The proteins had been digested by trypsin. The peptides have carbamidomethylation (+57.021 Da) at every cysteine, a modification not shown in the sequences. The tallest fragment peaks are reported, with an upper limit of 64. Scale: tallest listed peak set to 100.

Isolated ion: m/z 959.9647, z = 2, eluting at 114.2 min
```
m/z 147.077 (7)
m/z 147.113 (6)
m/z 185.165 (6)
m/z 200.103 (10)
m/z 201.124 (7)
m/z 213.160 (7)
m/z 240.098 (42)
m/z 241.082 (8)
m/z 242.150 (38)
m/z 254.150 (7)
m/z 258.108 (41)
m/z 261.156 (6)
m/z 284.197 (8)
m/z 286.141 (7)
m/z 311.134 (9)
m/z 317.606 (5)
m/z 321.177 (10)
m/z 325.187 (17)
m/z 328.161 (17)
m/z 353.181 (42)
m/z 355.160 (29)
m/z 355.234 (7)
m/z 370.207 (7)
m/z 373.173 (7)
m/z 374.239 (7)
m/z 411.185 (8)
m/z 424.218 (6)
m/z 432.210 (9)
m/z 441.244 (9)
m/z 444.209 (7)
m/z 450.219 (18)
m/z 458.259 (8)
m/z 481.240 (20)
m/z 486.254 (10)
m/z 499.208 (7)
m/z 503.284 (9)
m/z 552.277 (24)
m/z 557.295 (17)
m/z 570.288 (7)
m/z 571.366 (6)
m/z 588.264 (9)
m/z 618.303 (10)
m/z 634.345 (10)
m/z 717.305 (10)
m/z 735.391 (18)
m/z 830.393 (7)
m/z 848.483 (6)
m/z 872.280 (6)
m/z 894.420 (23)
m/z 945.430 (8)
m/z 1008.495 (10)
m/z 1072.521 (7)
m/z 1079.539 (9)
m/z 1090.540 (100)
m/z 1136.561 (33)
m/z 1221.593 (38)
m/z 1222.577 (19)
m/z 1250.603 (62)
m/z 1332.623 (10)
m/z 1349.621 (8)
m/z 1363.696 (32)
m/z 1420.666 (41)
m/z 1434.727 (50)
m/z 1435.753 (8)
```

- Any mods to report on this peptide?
  No modifications to list.

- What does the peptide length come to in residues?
  Residue count: 16.

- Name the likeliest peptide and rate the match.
  EQLQAQMPVFEDELNK, almost certain

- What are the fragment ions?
  1090.540 y9
353.181 b3-H2O
240.098 b2-H2O
1420.666 y12
258.108 b2
1221.593 y10
242.150 QL internal
552.277 b5-H2O
894.420 y7
481.240 b4-H2O
328.161 QAQ internal
618.303 y5
486.254 y4-NH3
1008.495 b9-NH3
200.103 QA internal
1332.623 y11-NH3
717.305 PVFEDE internal
588.264 PVFED internal
503.284 y4
441.244 QLQA internal
241.082 b2-NH3
1349.621 y11
570.288 b5
1072.521 y9-H2O
370.207 QLQ internal
374.239 y3
261.156 y2
147.113 y1
Likely co-fragmented peptide: LGDSIAINGACLTAIESSK/2 at m/z 960.49, with b3 286.141, y3 321.177, b4 373.173, y4 450.219, b6 557.295, y7 735.391, y10 1079.539, y11 1136.561, y12 1250.603, y14 1434.727